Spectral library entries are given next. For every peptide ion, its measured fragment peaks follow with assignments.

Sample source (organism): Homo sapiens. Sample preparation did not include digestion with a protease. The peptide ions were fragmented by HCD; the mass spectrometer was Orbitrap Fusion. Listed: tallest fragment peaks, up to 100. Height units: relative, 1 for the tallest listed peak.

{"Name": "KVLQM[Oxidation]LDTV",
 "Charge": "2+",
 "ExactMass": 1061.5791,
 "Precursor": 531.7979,
 "data": [[84.044, 0.072, "imm. Q-NH3"], [84.081, 0.607, "imm. K-NH3"], [86.096, 0.483, "imm. L/I"], [88.039, 0.042, "imm. D"], [101.071, 0.062, "imm. Q"], [101.107, 0.053, "a1+"], [110.071, 0.101], [118.086, 0.696, "y1+"], [129.102, 0.540], [130.159, 0.041], [132.102, 0.033], [144.066, 0.038], [146.584, 0.039], [146.592, 0.054], [146.600, 0.112], [146.608, 0.196], [146.617, 0.213], [146.625, 0.120], [146.634, 0.060], [146.641, 0.042], [146.649, 0.039], [155.118, 0.035], [167.081, 0.033], [173.128, 0.337], [183.149, 0.092], [185.165, 0.033], [189.087, 0.088, "int. DT-CO"], [195.077, 0.057], [197.165, 0.135], [199.071, 0.036, "int. DT-H2O"], [200.176, 0.031, "a2+"], [201.124, 0.185, "y2-H2O+"], [210.160, 0.059, "b2-H2O+"], [212.139, 0.060], [217.082, 0.190, "int. DT"], [219.134, 0.712, "y2+"], [228.171, 0.099, "b2+"], [229.119, 0.050, "int. LD"], [233.132, 0.071, "int. M[Oxidation]L-CO"], [239.114, 0.037], [242.150, 0.139, "int. LQ"], [259.075, 0.096], [261.127, 0.076, "int. M[Oxidation]L"], [270.145, 0.052], [276.101, 0.075, "int. QM[Oxidation]"], [308.678, 0.076, "b5++"], [312.155, 0.038, "int. LDT-H2O"], [313.260, 0.063, "a3+"], [316.150, 0.145, "y3-H2O+"], [323.245, 0.060, "b3-H2O+"], [325.188, 0.060], [330.166, 0.042, "int. LDT"], [334.161, 0.070, "y3+"], [339.203, 0.034], [341.255, 0.240, "b3+"], [372.159, 0.045], [376.154, 0.083, "int. M[Oxidation]LD"], [384.189, 0.039], [389.186, 0.104, "int. LQM[Oxidation]"], [422.734, 0.072, "b7++"], [431.697, 0.077], [450.750, 0.037], [452.287, 0.098, "b4-NH3+"], [464.253, 0.037, "b8-H2O++"], [464.753, 0.066], [469.314, 0.174, "b4+"], [473.258, 0.544, "b8++"], [477.202, 0.046, "int. M[Oxidation]LDT"], [485.237, 0.042], [486.202, 0.044], [490.791, 0.032], [499.791, 0.073], [502.269, 0.041, "int. LQM[Oxidation]L"], [504.213, 0.049, "int. QM[Oxidation]LD"], [508.795, 0.037], [513.787, 0.108], [522.793, 0.964, "parent-H2O++"], [523.294, 1.000, "parent-H2O++ 13C"], [552.351, 0.116, "b5-CH4SO+"], [576.269, 0.056, "y5-H2O+"], [594.280, 0.055, "y5+"], [599.323, 0.033, "b5-NH3+"], [616.349, 0.205, "b5+"], [617.297, 0.049], [665.434, 0.058, "b6-CH4SO+"], [701.439, 0.031, "a6+"], [704.330, 0.043, "y6-H2O+"], [714.349, 0.045], [722.340, 0.086, "y6+"], [729.433, 0.233, "b6+"], [780.462, 0.101, "b7-CH4SO+"], [817.411, 0.036, "y7-H2O+"], [835.425, 0.040, "y7+"], [844.460, 0.705, "b7+"], [861.386, 0.038], [862.385, 0.110], [881.509, 0.047, "b8-CH4SO+"], [927.496, 0.093, "b8-H2O+"], [928.497, 0.116], [945.507, 0.541, "b8+"]]}
Confidence in the match: almost certain, 99%

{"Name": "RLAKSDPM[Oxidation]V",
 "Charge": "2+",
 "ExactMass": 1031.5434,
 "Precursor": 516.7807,
 "data": [[84.080, 0.075, "imm. K-NH3"], [86.096, 0.031, "imm. L/I"], [112.087, 0.048, "imm. R-NH3"], [115.086, 0.056], [116.070, 0.061], [129.102, 0.101], [129.324, 0.019], [140.081, 0.020], [153.102, 0.114], [155.118, 0.019], [157.108, 0.048], [158.093, 0.017], [173.092, 0.018], [173.480, 0.078], [181.097, 0.073], [183.112, 0.020], [183.149, 0.022], [199.107, 0.079], [201.123, 0.080, "y2-CH4SO+"], [217.099, 0.016], [219.116, 0.024], [225.171, 0.130], [229.118, 0.017], [245.095, 0.160], [247.090, 0.024], [253.166, 0.042, "b2-NH3+"], [263.106, 0.041], [265.121, 0.073, "y2+"], [267.117, 0.017], [270.192, 0.024, "b2+"], [279.183, 0.017], [298.176, 0.187, "y3-CH4SO+"], [299.061, 0.017], [300.704, 0.017], [313.235, 0.016, "a3+"], [336.195, 0.017, "b6++"], [336.697, 0.046], [341.229, 0.054, "b3+"], [355.203, 0.036], [355.704, 0.037], [358.257, 0.018], [359.259, 0.026], [362.174, 0.380, "y3+"], [363.720, 0.018], [364.172, 0.075], [378.214, 0.026], [384.721, 0.030, "b7++"], [385.222, 0.040], [412.246, 0.020], [412.744, 0.026], [418.229, 0.048], [426.240, 0.115], [426.742, 0.413], [435.244, 0.029], [435.747, 0.090], [449.272, 0.024], [452.298, 0.039, "b4-NH3+"], [458.238, 0.022, "b8++"], [458.741, 0.070], [462.277, 0.019], [467.746, 0.097], [469.324, 0.044, "b4+"], [470.478, 0.016], [476.274, 0.029], [476.773, 0.052], [484.779, 0.134, "parent-CH4SO++"], [485.281, 0.668], [494.277, 0.020], [494.779, 0.024], [494.893, 0.016], [508.276, 0.040], [509.266, 0.023], [509.769, 0.028], [528.361, 0.020, "a5+"], [538.347, 0.023, "b5-H2O+"], [539.350, 0.039], [556.357, 0.035, "b5+"], [557.359, 0.052], [565.360, 0.018], [573.385, 0.017], [574.377, 0.017], [582.287, 0.018], [582.374, 0.031], [583.376, 0.037], [599.398, 0.061], [600.401, 0.109], [625.377, 0.065], [653.372, 0.076, "b6-H2O+"], [654.368, 0.102], [655.361, 0.111], [671.383, 0.622, "b6+"], [672.319, 0.026], [672.386, 1.000], [682.374, 0.018], [710.403, 0.031], [726.432, 0.020], [754.420, 0.035], [755.421, 0.070], [769.444, 0.021], [852.479, 0.019]]}
Confidence in the match: almost certain, 99%

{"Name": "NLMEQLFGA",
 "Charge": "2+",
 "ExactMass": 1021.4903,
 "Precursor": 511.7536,
 "data": [[84.044, 0.055, "imm. E-H2O"], [86.096, 0.705, "imm. L/I"], [87.055, 0.035, "a1+"], [88.039, 0.026], [90.055, 0.320, "y1+"], [101.071, 0.125, "imm. Q"], [104.053, 0.120, "imm. M"], [120.081, 1.000, "imm. F"], [129.066, 0.056, "y2-H2O+"], [132.102, 0.203], [147.076, 0.764, "y2+"], [155.118, 0.037], [159.113, 0.113], [173.129, 0.049], [177.102, 0.028, "int. FG-CO"], [183.113, 0.046], [187.108, 0.056], [187.144, 0.024], [191.084, 0.023], [197.129, 0.023], [199.181, 0.092], [200.140, 0.283, "a2+"], [201.124, 0.036], [202.082, 0.057], [203.067, 0.021], [203.103, 0.046], [205.097, 0.106, "int. FG"], [214.155, 0.022, "int. QL-CO"], [215.139, 0.023], [217.137, 0.019], [219.134, 0.159], [227.176, 0.055], [228.135, 0.223, "b2+"], [233.096, 0.028, "int. ME-CO"], [233.150, 0.125], [233.165, 0.055, "int. LF-CO"], [240.098, 0.049, "int. EQ-H2O"], [242.150, 0.028, "int. QL"], [258.109, 0.055, "int. EQ"], [261.091, 0.089, "int. ME"], [261.160, 0.037, "int. LF"], [278.117, 0.019], [294.145, 0.233, "y3+"], [296.197, 0.030], [315.167, 0.058], [331.180, 0.021, "a3+"], [334.198, 0.049], [339.167, 0.022], [342.148, 0.022, "b3-NH3+"], [353.182, 0.032], [359.175, 0.128, "b3+"], [375.204, 0.024], [389.150, 0.110, "int. MEQ"], [393.141, 0.036], [407.230, 0.067, "y4+"], [436.749, 0.029], [437.250, 0.033], [438.719, 0.081], [452.250, 0.026], [467.229, 0.099], [481.267, 0.043], [488.217, 0.101, "b4+"], [493.289, 0.036], [493.792, 0.038], [502.234, 0.043, "int. LMEQ"], [502.750, 0.025, "parent-H2O++"], [502.797, 0.029], [503.261, 0.020], [505.245, 0.029], [506.226, 0.027], [535.288, 0.040, "y5+"], [541.336, 0.064], [599.253, 0.027, "b5-NH3+"], [616.277, 0.158, "b5+"], [619.311, 0.039], [649.303, 0.024], [664.331, 0.025, "y6+"], [674.315, 0.037], [688.403, 0.027], [692.325, 0.033], [695.309, 0.019], [701.366, 0.030, "a6+"], [706.329, 0.021], [711.350, 0.027, "b6-H2O+"], [712.335, 0.096, "b6-NH3+"], [729.361, 0.432, "b6+"], [759.404, 0.024], [771.438, 0.021], [787.397, 0.043], [795.372, 0.034, "y7+"], [805.409, 0.037], [837.434, 0.029], [842.379, 0.022], [848.433, 0.031, "a7+"], [859.402, 0.148, "b7-NH3+"], [876.429, 0.323, "b7+"], [891.500, 0.020], [892.437, 0.023], [916.424, 0.040, "b8-NH3+"], [933.450, 0.054, "b8+"]]}
Confidence in the match: almost certain, 99%